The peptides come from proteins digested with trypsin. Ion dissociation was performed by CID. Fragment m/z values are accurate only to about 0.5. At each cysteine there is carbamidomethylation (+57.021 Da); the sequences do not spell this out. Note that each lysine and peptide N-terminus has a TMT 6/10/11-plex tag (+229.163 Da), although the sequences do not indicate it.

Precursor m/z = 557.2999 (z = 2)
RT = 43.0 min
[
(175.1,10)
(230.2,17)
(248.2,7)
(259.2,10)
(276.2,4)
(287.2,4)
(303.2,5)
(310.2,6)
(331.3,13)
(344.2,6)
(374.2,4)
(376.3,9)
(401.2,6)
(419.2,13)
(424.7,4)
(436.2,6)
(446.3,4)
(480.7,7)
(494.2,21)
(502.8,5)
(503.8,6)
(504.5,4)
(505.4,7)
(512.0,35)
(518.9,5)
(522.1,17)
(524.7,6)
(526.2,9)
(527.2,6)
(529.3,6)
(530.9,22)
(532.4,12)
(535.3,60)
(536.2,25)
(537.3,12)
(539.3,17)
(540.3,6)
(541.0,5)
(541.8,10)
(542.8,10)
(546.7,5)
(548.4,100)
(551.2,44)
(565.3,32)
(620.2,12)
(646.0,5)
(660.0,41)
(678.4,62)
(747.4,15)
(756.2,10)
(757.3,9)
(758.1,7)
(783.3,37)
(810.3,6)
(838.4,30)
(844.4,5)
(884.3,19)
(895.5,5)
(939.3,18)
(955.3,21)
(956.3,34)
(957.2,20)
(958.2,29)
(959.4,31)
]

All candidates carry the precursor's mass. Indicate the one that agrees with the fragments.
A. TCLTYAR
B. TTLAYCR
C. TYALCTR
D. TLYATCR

Answer: C
Tally of matched b and y ions: 4 for A, 4 for B, 12 for C and 6 for D.

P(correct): 99%
Peak assignments: 175.1 is y1 | 259.2 is y2-NH3 | 276.2 is y2 | 303.2 is a1 | 331.3 is b1 | 419.2 is y3-NH3 | 436.2 is y3 | 494.2 is b2 | 548.4 is p-H2O²⁺ | 565.3 is b3 | 620.2 is y5 | 678.4 is b4 | 783.3 is y6 | 838.4 is b5